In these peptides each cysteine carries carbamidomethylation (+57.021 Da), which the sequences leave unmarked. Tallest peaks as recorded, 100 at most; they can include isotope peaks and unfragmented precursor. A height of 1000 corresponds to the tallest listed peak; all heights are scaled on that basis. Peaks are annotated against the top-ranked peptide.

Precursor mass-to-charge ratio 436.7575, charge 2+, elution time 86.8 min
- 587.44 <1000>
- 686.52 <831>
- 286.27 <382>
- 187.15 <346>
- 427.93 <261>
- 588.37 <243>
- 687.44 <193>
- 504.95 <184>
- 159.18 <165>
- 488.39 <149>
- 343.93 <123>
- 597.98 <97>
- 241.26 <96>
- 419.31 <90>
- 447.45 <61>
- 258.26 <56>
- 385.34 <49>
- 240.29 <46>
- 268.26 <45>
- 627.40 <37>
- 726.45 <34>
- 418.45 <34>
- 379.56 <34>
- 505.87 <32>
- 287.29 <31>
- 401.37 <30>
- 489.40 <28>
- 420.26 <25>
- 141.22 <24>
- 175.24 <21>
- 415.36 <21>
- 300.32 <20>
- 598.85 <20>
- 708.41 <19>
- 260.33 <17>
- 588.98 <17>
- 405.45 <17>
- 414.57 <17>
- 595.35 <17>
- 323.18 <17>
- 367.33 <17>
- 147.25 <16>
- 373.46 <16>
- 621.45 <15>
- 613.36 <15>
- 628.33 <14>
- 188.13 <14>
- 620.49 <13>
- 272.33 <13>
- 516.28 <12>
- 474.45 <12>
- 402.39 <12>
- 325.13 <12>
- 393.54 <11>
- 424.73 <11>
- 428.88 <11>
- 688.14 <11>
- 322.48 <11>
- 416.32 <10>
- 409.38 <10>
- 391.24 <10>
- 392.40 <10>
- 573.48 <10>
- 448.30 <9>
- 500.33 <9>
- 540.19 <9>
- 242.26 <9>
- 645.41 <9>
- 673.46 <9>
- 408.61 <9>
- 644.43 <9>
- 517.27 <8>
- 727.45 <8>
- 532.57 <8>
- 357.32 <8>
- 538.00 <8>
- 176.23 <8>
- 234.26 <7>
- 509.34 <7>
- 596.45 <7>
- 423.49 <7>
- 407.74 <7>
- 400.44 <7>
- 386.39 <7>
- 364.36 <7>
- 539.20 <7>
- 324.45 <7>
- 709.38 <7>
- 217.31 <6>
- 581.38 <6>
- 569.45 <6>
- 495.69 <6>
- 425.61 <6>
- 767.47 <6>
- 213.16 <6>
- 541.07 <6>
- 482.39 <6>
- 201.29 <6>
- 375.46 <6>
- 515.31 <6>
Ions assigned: 159.18 = a2; 187.15 = b2; 258.26 = a3; 268.26 = b3-H2O; 286.27 = b3; 343.93 = y6²⁺; 379.56 = y7²⁺; 385.34 = b4; 386.39 = b4+i; 427.93 = precursor-H2O²⁺; 488.39 = y4; 489.40 = y4+i; 587.44 = y5; 588.37 = y5+i; 686.52 = y6; 687.44 = y6+i; 726.45 = b7; 727.45 = b7+i
Best match: DAVVDILK (prob. 99%)
PTMs: none; Bonds covered: 5 of 7; Precursor neutral mass: 871.500 Da; Order not shown by the fragments: D5-L7

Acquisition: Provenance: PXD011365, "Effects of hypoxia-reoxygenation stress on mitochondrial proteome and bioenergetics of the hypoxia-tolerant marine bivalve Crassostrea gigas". Sample organism: Magallana gigas. Sample details: material: gill mitochondria; extract: phosphoprotein-enriched mitochondrial proteins. The enzyme used for digestion was trypsin. Spectra were acquired by CID fragmentation. Fragment masses are of low resolution, good to about 0.5 m/z.